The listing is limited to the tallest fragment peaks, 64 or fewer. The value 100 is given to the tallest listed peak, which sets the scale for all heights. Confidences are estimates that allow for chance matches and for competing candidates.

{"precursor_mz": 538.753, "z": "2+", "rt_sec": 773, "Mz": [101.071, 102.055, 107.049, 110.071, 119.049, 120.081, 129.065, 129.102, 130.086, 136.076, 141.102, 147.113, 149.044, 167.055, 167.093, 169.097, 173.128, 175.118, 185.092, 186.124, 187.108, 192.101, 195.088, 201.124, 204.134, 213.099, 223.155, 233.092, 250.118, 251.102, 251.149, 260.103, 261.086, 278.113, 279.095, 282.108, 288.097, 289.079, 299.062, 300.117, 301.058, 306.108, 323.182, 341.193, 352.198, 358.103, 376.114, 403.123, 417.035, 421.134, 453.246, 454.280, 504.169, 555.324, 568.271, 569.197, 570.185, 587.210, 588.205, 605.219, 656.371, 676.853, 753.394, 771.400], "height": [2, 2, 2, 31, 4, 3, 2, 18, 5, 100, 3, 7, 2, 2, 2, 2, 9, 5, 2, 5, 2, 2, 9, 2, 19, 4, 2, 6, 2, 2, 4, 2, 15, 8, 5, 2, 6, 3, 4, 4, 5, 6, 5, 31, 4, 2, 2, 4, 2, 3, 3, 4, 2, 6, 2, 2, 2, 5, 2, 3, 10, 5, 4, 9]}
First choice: [Formyl]-NYDTTIHGK (80%)
Precursor neutral mass: 1075.491 Da
Annotation:
110.071  immonium H
129.102  y1-H2O
130.086  y1-NH3
136.076  immonium Y
147.113  y1
167.093  internal HG-CO
186.124  y2-H2O
187.108  y2-NH3
195.088  internal HG
204.134  y2
223.155  internal IH-CO
251.102  internal YD-CO
251.149  internal IH
278.113  a2
279.095  internal YD
288.097  b2-H2O
289.079  b2-NH3
306.108  b2
323.182  y3-H2O
341.193  y3
352.198  internal TIH
403.123  b3-H2O
421.134  b3
453.246  internal TTIH
454.280  y4
504.169  b4-H2O
555.324  y5
605.219  b5-H2O
656.371  y6
753.394  y7-H2O
771.400  y7

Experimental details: Organism of origin: Mus musculus. Cleavage enzyme: trypsin. Instrument and fragmentation method: Q Exactive HF, HCD.